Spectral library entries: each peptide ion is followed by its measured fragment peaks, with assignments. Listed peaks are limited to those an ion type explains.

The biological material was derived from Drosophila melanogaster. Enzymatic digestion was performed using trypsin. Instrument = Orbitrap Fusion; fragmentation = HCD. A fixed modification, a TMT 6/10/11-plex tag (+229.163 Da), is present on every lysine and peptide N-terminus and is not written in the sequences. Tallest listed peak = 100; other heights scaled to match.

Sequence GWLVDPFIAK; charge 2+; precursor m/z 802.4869
  [120.081 13] (imm. F)
  [159.092 3] (imm. W)
  [185.092 1] (DP-CO internal)
  [213.087 2] (DP internal)
  [217.133 3] (PF-CO internal)
  [230.170 63] (tag ion)
  [245.128 6] (PF internal)
  [259.197 5] (a(1))
  [287.192 25] (b(1))
  [358.212 3] (PFI internal)
  [360.155 4] (DPF internal)
  [376.276 41] (y(1))
  [429.249 2] (PFIA internal)
  [445.276 23] (a(2))
  [447.313 38] (y(2))
  [473.239 1] (DPFI internal)
  [473.271 44] (b(2))
  [558.360 13] (a(3))
  [560.397 16] (y(3))
  [586.355 45] (b(3))
  [657.429 5] (a(4))
  [685.423 23] (b(4))
  [707.465 6] (y(4))
  [800.451 100] (b(5))
  [804.518 97] (y(5))
  [897.504 2] (b(6))
  [919.545 14] (y(6))
  [1016.576 3] (a(7))
  [1017.578 4] (a(7) isotope)
  [1018.616 6] (y(7))
  [1044.572 9] (b(7))
  [1129.663 2] (a(8))
  [1130.664 2] (a(8) isotope)
  [1131.699 3] (y(8))
  [1132.701 4] (y(8) isotope)
  [1157.656 4] (b(8))
  [1158.658 5] (b(8) isotope)
  [1228.693 2] (b(9))
  [1229.696 3] (b(9) isotope)
  [1317.772 1] (y(9))
  [1318.779 2] (y(9) isotope)
Conf.: 99%

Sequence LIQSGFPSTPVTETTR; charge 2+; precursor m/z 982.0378
  [120.081 6] (imm. F)
  [158.092 5] (y(1)-NH3)
  [169.133 4] (PV-CO internal)
  [175.119 30] (y(1))
  [185.092 4] (PS internal)
  [197.128 5] (PV internal)
  [203.102 4] (TT internal)
  [230.170 100] (tag ion)
  [231.097 4] (TE internal)
  [259.139 5] (y(2)-NH3)
  [268.128 6] (PST-H2O internal)
  [276.166 5] (y(2))
  [280.165 4] (TPV-H2O internal)
  [286.139 4] (PST internal)
  [298.175 5] (TPV internal)
  [315.258 43] (a(1))
  [332.144 3] (TET internal)
  [343.253 94] (b(1))
  [360.187 5] (y(3)-NH3)
  [377.213 19] (y(3))
  [427.218 6] (PVTE internal)
  [428.342 14] (a(2))
  [456.337 52] (b(2))
  [482.259 4] (PSTPV internal)
  [506.256 5] (y(4))
  [556.401 9] (a(3))
  [584.395 38] (b(3))
  [590.276 3] (y(5)-NH3)
  [607.303 7] (y(5))
  [643.432 7] (a(4))
  [671.427 18] (b(4))
  [700.451 3] (a(5))
  [710.438 4] (b(5)-H2O)
  [728.448 38] (b(5))
  [786.397 9] (y(7)-NH3)
  [803.423 26] (y(7))
  [847.522 38] (a(6))
  [875.517 52] (b(6))
  [904.472 6] (y(8))
  [973.029 5] (parent-H2O^2)
  [991.503 5] (y(9))
  [1059.601 7] (b(8))
  [1070.543 4] (y(10)-H2O)
  [1071.530 6] (y(10)-NH3)
  [1088.554 56] (y(10))
  [1132.653 4] (a(9))
  [1142.636 5] (b(9)-H2O)
  [1160.649 13] (b(9))
  [1235.623 8] (y(11))
  [1292.644 20] (y(12))
  [1379.676 29] (y(13))
  [1489.725 6] (y(14)-H2O)
  [1490.711 12] (y(14)-NH3)
  [1507.733 21] (y(14))
  [1620.819 22] (y(15))
Conf.: 99%